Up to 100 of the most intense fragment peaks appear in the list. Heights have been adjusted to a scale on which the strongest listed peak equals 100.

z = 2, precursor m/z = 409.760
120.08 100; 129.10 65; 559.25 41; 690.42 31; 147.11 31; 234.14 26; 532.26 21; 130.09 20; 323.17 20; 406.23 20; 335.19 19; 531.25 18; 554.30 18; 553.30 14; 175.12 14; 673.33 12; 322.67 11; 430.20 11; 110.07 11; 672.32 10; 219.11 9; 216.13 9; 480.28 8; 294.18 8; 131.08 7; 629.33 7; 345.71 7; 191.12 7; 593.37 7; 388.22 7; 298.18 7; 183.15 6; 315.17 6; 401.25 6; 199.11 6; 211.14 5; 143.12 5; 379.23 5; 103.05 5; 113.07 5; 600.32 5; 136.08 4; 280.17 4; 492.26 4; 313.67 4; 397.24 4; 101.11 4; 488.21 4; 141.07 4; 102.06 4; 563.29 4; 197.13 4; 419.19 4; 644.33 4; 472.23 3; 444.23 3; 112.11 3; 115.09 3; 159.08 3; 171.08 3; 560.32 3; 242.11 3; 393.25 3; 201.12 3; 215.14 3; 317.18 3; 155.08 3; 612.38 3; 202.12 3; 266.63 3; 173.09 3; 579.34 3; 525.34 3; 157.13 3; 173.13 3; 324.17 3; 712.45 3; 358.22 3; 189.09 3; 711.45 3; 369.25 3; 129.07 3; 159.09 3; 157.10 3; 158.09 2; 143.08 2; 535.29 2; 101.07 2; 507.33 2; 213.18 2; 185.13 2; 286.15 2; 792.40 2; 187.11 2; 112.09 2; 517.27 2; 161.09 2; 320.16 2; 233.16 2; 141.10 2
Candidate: KPLSVFK
Certainty: near certain, 99%
Runners-up: none
Modifications: none | Calculated monoisotopic mass: 817.5062 Da | Matched intensity: 38% | Backbone bonds with an ion: 6 of 6 | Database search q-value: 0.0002 | Taxon: Mus musculus
Marked peaks: {"101.11": "a1", "120.08": "immonium F", "129.10": "y1-H2O", "130.09": "y1-NH3", "147.11": "y1", "280.17": "internal PLS-H2O", "294.18": "y2", "298.18": "internal PLS", "345.71": "y6++", "393.25": "y3", "397.24": "internal PLSV", "401.25": "p-NH3++", "480.28": "y4", "507.33": "b5-H2O", "525.34": "b5", "593.37": "y5", "690.42": "y6"}
Probably co-isolated: ASRDEIFATSK/3 at m/z 408.88, with b2 159.08, y2 234.14, y3 335.19, y4 406.23, b4 430.20, y5 553.30, b5 559.25

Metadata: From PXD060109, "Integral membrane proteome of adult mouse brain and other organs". The specimen is from Mus musculus. Experimental condition: genotype: wild type; material: bladder; extract: integral membrane fraction (carbonate-extracted); time: adult. Digested with trypsin.